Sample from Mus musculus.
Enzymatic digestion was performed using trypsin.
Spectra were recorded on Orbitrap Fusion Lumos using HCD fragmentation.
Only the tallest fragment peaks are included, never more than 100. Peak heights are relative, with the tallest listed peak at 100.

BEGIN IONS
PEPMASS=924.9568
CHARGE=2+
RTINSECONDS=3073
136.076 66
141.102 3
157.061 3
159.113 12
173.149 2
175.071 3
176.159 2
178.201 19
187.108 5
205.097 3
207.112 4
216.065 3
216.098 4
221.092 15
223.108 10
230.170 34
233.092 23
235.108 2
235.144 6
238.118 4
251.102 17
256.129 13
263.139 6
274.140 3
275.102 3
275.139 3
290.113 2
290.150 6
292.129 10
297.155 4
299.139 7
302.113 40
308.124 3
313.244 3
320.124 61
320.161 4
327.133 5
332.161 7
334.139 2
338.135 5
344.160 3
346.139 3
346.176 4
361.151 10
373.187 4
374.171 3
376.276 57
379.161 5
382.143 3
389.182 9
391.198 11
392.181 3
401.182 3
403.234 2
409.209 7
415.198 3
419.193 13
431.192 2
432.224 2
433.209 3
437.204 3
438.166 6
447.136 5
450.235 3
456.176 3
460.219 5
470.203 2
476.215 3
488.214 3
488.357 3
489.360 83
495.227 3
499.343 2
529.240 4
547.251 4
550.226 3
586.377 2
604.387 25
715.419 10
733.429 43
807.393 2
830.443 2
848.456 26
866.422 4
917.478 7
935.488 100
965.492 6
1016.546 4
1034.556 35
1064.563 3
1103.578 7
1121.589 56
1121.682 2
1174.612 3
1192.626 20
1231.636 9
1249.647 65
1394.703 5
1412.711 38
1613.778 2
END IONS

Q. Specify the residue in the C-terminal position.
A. K = lysine.

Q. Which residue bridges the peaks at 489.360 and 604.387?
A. Delta = 115.027; match: aspartate (D) (residue mass 115.027).

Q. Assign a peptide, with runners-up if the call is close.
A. YSSVYGASVSDEDLK(+229.16)
Confidence: firm

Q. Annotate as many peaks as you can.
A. 136.076 [imm Y], 157.061 [internal-SS-H2O], 159.113 [internal-SV-CO], 175.071 [internal-SS], 187.108 [internal-SV], 216.098 [internal-GAS], 221.092 [internal-YG], 223.108 [a2], 230.170 [tag ion], 233.092 [b2-H2O], 235.144 [internal-VY-CO], 251.102 [b2], 256.129 [internal-SSV-H2O], 263.139 [internal-VY], 274.140 [internal-SSV], 292.129 [internal-YGA], 320.124 [b3-H2O], 320.161 [internal-VYG], 338.135 [b3], 376.276 [y1], 379.161 [internal-YGAS], 391.198 [internal-VYGA], 409.209 [a4], 419.193 [b4-H2O], 437.204 [b4], 447.136 [internal-SDED], 489.360 [y2], 586.377 [y3-H2O], 604.387 [y3], 715.419 [y4-H2O], 733.429 [y4], 830.443 [y5-H2O], 848.456 [y5], 917.478 [y6-H2O], 935.488 [y6], 1016.546 [y7-H2O], 1034.556 [y7], 1103.578 [y8-H2O], 1121.589 [y8], 1174.612 [y9-H2O], 1192.626 [y9], 1231.636 [y10-H2O], 1249.647 [y10], 1394.703 [y11-H2O], 1412.711 [y11]

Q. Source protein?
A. MICOS complex subunit Mic19 (Chchd3, Q9CRB9), residues 49 to 63.

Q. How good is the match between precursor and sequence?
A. A theoretical m/z of 924.9569 puts the error at -0.1 ppm.